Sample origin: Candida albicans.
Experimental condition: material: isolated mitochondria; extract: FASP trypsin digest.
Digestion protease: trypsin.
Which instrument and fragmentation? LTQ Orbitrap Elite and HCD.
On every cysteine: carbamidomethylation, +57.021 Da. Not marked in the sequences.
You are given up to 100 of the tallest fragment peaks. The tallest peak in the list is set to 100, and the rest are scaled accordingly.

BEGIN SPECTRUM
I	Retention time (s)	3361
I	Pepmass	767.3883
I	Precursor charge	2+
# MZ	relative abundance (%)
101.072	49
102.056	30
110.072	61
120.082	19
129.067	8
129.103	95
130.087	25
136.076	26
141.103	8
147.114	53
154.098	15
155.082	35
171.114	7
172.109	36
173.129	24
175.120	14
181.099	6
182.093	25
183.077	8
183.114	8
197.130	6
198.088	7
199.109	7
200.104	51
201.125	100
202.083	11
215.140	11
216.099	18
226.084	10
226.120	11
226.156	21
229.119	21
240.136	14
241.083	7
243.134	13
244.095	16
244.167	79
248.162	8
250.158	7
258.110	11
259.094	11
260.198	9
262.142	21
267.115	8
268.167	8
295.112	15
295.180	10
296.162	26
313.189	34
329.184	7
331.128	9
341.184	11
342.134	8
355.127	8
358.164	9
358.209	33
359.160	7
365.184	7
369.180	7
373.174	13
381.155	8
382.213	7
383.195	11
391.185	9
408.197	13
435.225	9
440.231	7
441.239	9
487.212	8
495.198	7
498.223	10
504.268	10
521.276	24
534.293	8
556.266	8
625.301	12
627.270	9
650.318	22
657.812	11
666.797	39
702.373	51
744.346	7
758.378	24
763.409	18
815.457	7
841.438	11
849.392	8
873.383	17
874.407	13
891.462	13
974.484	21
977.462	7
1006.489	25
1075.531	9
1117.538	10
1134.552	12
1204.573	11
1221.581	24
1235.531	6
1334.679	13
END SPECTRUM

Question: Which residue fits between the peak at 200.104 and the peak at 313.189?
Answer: The gap comes to 113.085. The residue that fits is leucine or isoleucine (L/I), residue mass 113.084.

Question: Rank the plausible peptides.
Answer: QALSQDQLEYNPK [99%]

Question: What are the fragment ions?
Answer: 101.072 a1+, 102.056 immonium E, 129.103 y1-H2O+, 130.087 y1-NH3+, 136.076 immonium Y, 147.114 y1+, 172.109 a2+, 182.093 b2-H2O+, 183.077 b2-NH3+, 200.104 b2+, 226.156 y2-H2O+, 244.167 y2+, 295.180 b3-H2O+, 296.162 b3-NH3+, 313.189 b3+, 329.184 internal-LSQ, 331.128 internal-SQD, 341.184 y3-NH3+, 358.209 y3+, 382.213 b4-H2O+, 383.195 b4-NH3+, 521.276 y4+, 625.301 b6-H2O+, 650.318 y5+, 758.378 prec-H2O++, 763.409 y6+, 891.462 y7+, 1006.489 y8+, 1134.552 y9+, 1221.581 y10+

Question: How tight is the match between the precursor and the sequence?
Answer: By calculation the m/z is 767.3808, which means an error of +9.7 ppm.